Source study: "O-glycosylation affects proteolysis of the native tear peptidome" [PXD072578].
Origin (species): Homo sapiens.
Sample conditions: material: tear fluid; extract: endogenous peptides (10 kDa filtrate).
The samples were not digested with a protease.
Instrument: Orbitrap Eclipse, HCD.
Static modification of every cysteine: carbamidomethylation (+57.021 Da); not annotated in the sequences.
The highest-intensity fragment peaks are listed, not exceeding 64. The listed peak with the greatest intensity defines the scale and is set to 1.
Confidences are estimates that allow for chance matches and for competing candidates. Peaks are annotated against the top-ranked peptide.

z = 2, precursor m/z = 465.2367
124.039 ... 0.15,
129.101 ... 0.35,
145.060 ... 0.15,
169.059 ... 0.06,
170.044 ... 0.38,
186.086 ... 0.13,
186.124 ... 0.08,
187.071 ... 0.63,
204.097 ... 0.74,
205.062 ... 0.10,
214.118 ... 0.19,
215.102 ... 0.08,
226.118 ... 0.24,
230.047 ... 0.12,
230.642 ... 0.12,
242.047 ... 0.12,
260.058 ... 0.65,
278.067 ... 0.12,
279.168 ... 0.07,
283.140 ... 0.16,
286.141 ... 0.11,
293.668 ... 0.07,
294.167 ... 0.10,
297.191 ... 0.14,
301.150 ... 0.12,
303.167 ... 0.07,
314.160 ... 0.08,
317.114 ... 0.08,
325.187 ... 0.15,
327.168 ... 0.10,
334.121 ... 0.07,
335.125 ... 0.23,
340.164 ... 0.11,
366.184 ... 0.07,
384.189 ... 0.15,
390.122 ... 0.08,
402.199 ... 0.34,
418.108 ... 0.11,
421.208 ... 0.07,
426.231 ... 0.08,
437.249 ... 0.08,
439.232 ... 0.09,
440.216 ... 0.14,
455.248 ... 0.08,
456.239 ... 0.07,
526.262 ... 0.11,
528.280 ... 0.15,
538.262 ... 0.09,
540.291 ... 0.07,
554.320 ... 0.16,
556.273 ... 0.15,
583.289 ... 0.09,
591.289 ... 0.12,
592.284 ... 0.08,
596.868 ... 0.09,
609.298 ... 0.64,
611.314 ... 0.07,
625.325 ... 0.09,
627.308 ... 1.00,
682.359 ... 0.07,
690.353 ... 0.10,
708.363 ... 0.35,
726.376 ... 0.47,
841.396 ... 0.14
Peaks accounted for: 145.060 a2+, 186.086 y2-H2O+, 186.124 int(GK), 187.071 y2-NH3+, 204.097 y2+, 214.118 int(VN), 226.118 int(PGA), 283.140 b3-H2O+, 286.141 y3-NH3+, 301.150 b3+, 303.167 y3+, 314.160 b7++, 325.187 int(PGAV), 327.168 int(TPGA), 384.189 b4-H2O+, 402.199 b4+, 439.232 int(PGAVN), 456.239 p-H2O++, 528.280 y6+, 538.262 b6-H2O+, 556.273 b6+, 609.298 b7-H2O+, 611.314 y7-H2O+, 627.308 b7+, 708.363 b8-H2O+, 726.376 b8+
Match: DGKTPGAVNA
Estimated probability: 0.99
Calculated mass: 928.4614 Da
Cleavages seen: 5 of 9
From protein: Lysozyme C (LYZ, P61626)
Organism: Homo sapiens